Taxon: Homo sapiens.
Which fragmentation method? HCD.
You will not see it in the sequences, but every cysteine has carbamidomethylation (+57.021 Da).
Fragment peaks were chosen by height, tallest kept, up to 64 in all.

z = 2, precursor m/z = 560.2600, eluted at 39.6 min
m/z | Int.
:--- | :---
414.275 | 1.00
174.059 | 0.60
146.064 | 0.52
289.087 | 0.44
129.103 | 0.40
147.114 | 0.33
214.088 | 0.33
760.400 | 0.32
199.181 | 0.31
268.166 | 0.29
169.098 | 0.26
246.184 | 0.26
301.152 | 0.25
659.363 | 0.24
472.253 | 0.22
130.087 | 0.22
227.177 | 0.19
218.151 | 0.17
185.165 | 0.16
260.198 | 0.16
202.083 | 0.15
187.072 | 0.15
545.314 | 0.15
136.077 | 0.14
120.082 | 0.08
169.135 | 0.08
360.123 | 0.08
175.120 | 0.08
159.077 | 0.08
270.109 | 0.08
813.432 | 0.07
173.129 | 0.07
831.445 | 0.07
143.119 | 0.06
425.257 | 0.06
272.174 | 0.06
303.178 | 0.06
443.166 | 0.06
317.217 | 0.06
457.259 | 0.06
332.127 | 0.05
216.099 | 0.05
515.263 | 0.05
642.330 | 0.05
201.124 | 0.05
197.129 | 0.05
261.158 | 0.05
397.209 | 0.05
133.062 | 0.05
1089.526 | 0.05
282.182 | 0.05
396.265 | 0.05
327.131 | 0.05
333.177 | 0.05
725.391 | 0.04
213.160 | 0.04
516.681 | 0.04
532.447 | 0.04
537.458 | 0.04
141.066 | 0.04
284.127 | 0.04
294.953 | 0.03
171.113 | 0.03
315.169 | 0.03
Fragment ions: 147.114: y1, 246.184: y2, 317.217: y3, 414.275: y4, 545.314: y5, 659.363: y6, 760.400: y7, 831.445: y8, 174.059: b1, 289.087: b2, 360.123: b3, 129.103: y1-H2O, 130.087: y1-NH3, 396.265: y4-H2O, 642.330: y6-NH3, 813.432: y8-H2O, 443.166: b4-H2O, 146.064: a1, 332.127: a3, 143.119: int AV-CO, 159.077: int DA-CO, 169.098: int PA, 171.113: int AV, 187.072: int DA, 216.099: int TN, 268.166: int PAV
First choice: (ac)-MDATNMPAVK (prob. 90%)
Mods: acetylation on the N-terminus
Formula: C46H78N12O16S2
Calculated monoisotopic mass: 1118.5100 Da
Share of listed intensity explained: 62%
Bonds covered: 9 of 9
Source protein: Squalene synthase (FDFT1, P37268)
Location: 326-335
Species: Homo sapiens